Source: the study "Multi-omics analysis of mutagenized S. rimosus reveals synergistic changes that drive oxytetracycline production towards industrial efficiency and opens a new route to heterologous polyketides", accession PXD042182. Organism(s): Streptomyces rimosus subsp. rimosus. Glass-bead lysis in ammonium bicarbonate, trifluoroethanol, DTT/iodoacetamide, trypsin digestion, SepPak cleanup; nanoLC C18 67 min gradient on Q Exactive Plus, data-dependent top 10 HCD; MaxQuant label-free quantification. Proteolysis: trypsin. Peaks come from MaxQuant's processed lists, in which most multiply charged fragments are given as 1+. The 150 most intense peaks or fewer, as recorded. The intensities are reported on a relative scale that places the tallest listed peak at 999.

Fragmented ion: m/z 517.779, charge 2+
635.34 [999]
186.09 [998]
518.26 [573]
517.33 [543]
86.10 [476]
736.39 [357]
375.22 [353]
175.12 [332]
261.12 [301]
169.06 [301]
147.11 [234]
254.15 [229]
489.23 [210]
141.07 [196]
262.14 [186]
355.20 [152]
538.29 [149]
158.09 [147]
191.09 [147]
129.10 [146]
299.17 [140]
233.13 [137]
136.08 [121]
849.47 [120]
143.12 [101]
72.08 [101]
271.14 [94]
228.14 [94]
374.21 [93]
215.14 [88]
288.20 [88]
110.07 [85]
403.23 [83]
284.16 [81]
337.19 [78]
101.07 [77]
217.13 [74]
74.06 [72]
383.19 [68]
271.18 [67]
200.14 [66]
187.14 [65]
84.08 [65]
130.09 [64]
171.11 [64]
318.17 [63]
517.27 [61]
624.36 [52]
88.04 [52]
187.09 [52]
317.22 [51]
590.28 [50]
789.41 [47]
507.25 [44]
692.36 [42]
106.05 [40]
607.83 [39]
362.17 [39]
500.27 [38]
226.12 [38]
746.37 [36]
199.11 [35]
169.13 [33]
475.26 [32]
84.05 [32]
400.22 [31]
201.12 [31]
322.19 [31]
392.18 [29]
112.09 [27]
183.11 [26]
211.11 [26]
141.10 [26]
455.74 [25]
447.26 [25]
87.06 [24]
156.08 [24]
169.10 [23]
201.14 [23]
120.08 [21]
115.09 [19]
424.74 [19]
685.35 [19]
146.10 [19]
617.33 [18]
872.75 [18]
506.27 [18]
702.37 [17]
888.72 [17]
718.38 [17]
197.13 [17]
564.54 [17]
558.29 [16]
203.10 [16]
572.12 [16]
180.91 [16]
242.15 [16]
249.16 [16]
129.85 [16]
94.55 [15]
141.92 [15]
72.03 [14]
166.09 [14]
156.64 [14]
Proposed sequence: ANLTPYLDK
Assignment confidence: 99%
Molecular formula: C47H75N11O15; Matched intensity: 61%; Backbone bonds with an ion: 7 of 8; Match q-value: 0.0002
Ion assignments:
* 74.06 = imm T
* 84.08 = imm K-NH3
* 86.10 = imm L/I
* 87.06 = imm N
* 88.04 = imm D
* 129.10 = y1-H2O
* 130.09 = y1-NH3
* 136.08 = imm Y
* 147.11 = y1
* 158.09 = a2
* 169.06 = b2-NH3
* 171.11 = internal-TP-CO
* 186.09 = b2
* 187.09 = b2 isotope
* 187.14 = internal-LT-CO
* 197.13 = internal-LT-H2O
* 199.11 = internal-TP
* 200.14 = internal-NL-CO
* 201.14 = internal-NL-CO isotope
* 215.14 = internal-LT
* 228.14 = internal-NL
* 233.13 = internal-PY-CO
* 261.12 = internal-PY
* 262.14 = y2
* 271.18 = a3
* 299.17 = b3
* 318.17 = y5²⁺
* 362.17 = internal-TPY
* 374.21 = internal-PYL
* 375.22 = y3
* 383.19 = b4-NH3
* 392.18 = internal-YLD
* 400.22 = b4
* 475.26 = internal-LTPY
* 489.23 = internal-PYLD
* 538.29 = y4
* 617.33 = y5-H2O
* 635.34 = y5
* 718.38 = y6-H2O
* 736.39 = y6
* 849.47 = y7